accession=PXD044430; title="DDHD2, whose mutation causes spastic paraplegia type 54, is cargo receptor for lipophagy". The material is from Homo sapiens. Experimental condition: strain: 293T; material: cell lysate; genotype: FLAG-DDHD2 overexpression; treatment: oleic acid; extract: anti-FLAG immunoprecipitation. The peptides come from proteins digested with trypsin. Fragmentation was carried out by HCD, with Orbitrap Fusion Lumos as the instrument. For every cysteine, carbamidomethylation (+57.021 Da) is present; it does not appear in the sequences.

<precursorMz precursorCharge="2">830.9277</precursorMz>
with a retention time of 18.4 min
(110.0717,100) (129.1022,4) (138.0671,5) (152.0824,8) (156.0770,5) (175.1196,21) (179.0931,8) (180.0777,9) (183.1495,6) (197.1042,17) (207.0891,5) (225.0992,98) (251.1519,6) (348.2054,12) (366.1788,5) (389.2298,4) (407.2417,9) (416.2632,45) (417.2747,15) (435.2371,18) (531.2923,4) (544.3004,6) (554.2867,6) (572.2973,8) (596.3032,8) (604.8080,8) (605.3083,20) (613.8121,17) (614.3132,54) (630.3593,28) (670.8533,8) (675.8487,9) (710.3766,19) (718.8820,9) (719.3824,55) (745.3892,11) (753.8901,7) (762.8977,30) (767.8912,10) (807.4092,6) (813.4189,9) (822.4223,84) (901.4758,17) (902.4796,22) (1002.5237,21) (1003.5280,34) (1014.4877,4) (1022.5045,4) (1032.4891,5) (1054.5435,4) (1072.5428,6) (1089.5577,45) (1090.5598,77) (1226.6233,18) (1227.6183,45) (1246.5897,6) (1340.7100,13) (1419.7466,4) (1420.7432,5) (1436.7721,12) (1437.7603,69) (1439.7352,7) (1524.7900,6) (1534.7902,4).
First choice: HSPLHSTGVDVDLQR
Reliability: very strong
Modifications: none | Precursor mass error: +4.8 ppm | Share of listed intensity explained: 43% | From protein: Triacylglycerol hydrolase DDHD2 (DDHD2, O94830) | Location: 273-287 | Organism: Homo sapiens | Precursor neutral mass: 1659.841 Da | Termini: one end was not made by the enzyme | Order not shown by the fragments: H1-S2, P3-L4, G8-V9, L13-Q14
What each peak is:
(110.0717,100)[Imm-H] (129.1022,4)[none] (138.0671,5)[none] (152.0824,8)[none] (156.0770,5)[none] (175.1196,21)[y1] (179.0931,8)[none] (180.0777,9)[none] (183.1495,6)[none] (197.1042,17)[a2] (207.0891,5)[b2-H2O] (225.0992,98)[b2] (251.1519,6)[internal LH] (348.2054,12)[internal PLH] (366.1788,5)[none] (389.2298,4)[none] (407.2417,9)[a4] (416.2632,45)[y3] (417.2747,15)[none] (435.2371,18)[b4] (531.2923,4)[y4] (544.3004,6)[a5] (554.2867,6)[b5-H2O] (572.2973,8)[b5] (596.3032,8)[none] (604.8080,8)[y11-H2O++] (605.3083,20)[none] (613.8121,17)[y11++] (614.3132,54)[none] (630.3593,28)[y5] (670.8533,8)[none] (675.8487,9)[none] (710.3766,19)[none] (718.8820,9)[y13++] (719.3824,55)[none] (745.3892,11)[y6] (753.8901,7)[y14-NH3++] (762.8977,30)[none] (767.8912,10)[none] (807.4092,6)[none] (813.4189,9)[none] (822.4223,84)[none] (901.4758,17)[y8] (902.4796,22)[none] (1002.5237,21)[y9] (1003.5280,34)[none] (1014.4877,4)[none] (1022.5045,4)[none] (1032.4891,5)[none] (1054.5435,4)[none] (1072.5428,6)[none] (1089.5577,45)[y10] (1090.5598,77)[none] (1226.6233,18)[y11] (1227.6183,45)[none] (1246.5897,6)[none] (1340.7100,13)[none] (1419.7466,4)[none] (1420.7432,5)[none] (1436.7721,12)[none] (1437.7603,69)[none] (1439.7352,7)[none] (1524.7900,6)[none] (1534.7902,4)[none].